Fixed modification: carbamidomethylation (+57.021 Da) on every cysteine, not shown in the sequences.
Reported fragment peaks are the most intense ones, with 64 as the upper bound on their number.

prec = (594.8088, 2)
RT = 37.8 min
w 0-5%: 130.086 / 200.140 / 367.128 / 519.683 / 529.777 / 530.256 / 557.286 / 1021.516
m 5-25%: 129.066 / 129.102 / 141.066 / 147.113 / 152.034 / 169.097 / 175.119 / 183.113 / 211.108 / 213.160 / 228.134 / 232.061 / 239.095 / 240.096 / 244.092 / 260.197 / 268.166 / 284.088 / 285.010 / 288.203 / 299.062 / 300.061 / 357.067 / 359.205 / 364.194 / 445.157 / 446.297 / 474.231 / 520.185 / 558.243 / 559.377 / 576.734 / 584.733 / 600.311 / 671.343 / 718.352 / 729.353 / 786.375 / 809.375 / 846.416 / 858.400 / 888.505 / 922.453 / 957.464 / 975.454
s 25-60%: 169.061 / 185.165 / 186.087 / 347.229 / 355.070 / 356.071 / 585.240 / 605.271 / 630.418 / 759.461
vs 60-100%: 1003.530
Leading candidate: GQN[+0.9840]EEALVSLK (almost certain, 99%)
Mods: deamidation on N3
Calculated monoisotopic mass: 1187.6034 Da
Protein: Protein IFIT1 homolog B (IFIT1B, Q5T764)
Organism: Homo sapiens
Order not shown by the fragments: G1-Q2
Labelled peaks: y1 at 147.113, y2 at 260.197, y3 at 347.229, y4 at 446.297, y5 at 559.377, y6 at 630.418, y7 at 759.461, y8 at 888.505, y9 at 1003.530, b2 at 186.087, y1-H2O at 129.102, y1-NH3 at 130.086, b2-NH3 at 169.061, b3-NH3 at 284.088, int. N[+0.9840]EEA at 445.157

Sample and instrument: The sample originates from Homo sapiens. Proteolysis was carried out with trypsin. Frag. method: HCD.